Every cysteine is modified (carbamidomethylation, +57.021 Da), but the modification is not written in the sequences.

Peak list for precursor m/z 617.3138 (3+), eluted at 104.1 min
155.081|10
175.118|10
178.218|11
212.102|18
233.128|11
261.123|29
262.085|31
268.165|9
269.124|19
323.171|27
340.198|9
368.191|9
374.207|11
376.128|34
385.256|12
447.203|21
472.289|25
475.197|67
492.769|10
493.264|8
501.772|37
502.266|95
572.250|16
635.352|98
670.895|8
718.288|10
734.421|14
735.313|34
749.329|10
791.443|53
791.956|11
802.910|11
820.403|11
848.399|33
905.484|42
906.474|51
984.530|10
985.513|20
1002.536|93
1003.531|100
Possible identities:
* TCNVPYIPNGVYSPLR (almost certain)
Modifications: only the fixed ones
Molecular formula: C83H128N22O24S
Monoisotopic mass: 1848.9193 Da
Precursor mass error: +0.2 ppm
Bonds covered: 13 of 15
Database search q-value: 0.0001
Observed mass: 1848.920 Da
Stretches of unproven order: T1-C2, P14-L15
Marked peaks: 175.118 -> y1, 385.256 -> y3, 472.289 -> y4, 635.352 -> y5, 734.421 -> y6, 791.443 -> y7, 905.484 -> y8, 1002.536 -> y9, 501.772 -> y9²⁺, 262.085 -> b2, 376.128 -> b3, 475.197 -> b4, 572.250 -> b5, 735.313 -> b6, 848.399 -> b7, 984.530 -> y9-H2O, 985.513 -> y9-NH3, 492.769 -> y9-H2O²⁺, 493.264 -> y9-NH3²⁺, 718.288 -> b6-NH3, 447.203 -> a4, 820.403 -> a7, 212.102 -> int(PN), 233.128 -> int(PY-CO), 261.123 -> int(PY), 269.124 -> int(PNG), 368.191 -> int(PNGV), 374.207 -> int(PYI), 1003.531 -> y9 13C

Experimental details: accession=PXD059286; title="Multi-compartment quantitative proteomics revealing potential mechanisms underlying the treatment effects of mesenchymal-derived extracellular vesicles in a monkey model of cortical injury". The biological material was derived from Macaca mulatta. Proteolytic enzyme: trypsin. MS instrument: Orbitrap Fusion Lumos | fragmentation: HCD.